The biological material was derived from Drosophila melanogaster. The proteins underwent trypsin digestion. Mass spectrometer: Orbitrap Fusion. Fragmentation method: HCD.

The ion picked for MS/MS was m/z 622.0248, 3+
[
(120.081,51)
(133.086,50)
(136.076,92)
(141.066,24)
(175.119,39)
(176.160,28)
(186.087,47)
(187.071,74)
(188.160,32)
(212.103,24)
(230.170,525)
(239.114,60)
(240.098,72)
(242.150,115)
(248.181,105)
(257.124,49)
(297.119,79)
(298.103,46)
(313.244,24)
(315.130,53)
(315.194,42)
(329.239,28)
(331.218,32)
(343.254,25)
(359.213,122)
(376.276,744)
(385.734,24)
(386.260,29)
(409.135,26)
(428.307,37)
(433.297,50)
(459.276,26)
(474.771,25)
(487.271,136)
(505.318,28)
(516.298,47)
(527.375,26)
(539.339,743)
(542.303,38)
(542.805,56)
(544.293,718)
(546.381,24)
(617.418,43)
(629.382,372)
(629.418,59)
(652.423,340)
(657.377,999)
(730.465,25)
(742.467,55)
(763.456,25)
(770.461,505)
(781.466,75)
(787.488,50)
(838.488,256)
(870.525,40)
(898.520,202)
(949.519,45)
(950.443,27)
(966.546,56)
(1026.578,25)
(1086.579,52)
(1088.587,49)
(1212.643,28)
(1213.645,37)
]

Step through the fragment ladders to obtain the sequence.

Converting the precursor at m/z 622.0248 (3+) to neutral mass gives 1863.053 Da.

y ions in order from the C-terminus, measured from water plus a proton (19.018):
y1 376.276: +357.258 = K(+229.16)
y2 539.339: +163.063 = Y
y3 652.423: +113.084 = L/I
y4 781.466: +129.043 = E
y5 838.488: +57.022 = G
y6 966.546: +128.058 = Q
Delta (MH+ - last y): 897.51 = an open gap

Start at 1.007 (a proton) and follow the b series from the N-terminus:
b1 359.213: +358.206 = E with the terminal +229.16
b2 487.271: +128.058 = Q
b3 544.293: +57.022 = G
b4 657.377: +113.084 = L/I
b5 770.461: +113.084 = L/I
b6 898.520: +128.059 = Q
b7 1026.578: +128.058 = Q
b(n) 1212.643: +186.065 = a gap (could be W, or A + D, or E + G, in either order)
Interval from the last b ion to the full peptide (MH+ less H2O): 633.41 = an open gap

[+229.1629]-EQGILQQGELYK[+229.1629] is the matched peptide, and its calculated mass is 1863.051 Da. These steps cannot tell L from I.

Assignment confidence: 99%
Fragment matches:
376.276	y1
539.339	y2
652.423	y3
781.466	y4
838.488	y5
966.546	y6
359.213	b1
487.271	b2
544.293	b3
657.377	b4
770.461	b5
898.520	b6
1026.578	b7
1212.643	b9
763.456	y4-H2O
949.519	y6-NH3
474.771	y6-H2O^2
331.218	a1
459.276	a2
516.298	a3
629.382	a4
742.467	a5
870.525	a6
186.087	internal QG
187.071	internal GE
242.150	internal LQ
257.124	internal QQ
297.119	internal QGE-H2O
315.130	internal QGE
136.076	immonium Y
230.170	tag ion
1213.645	b9 M+1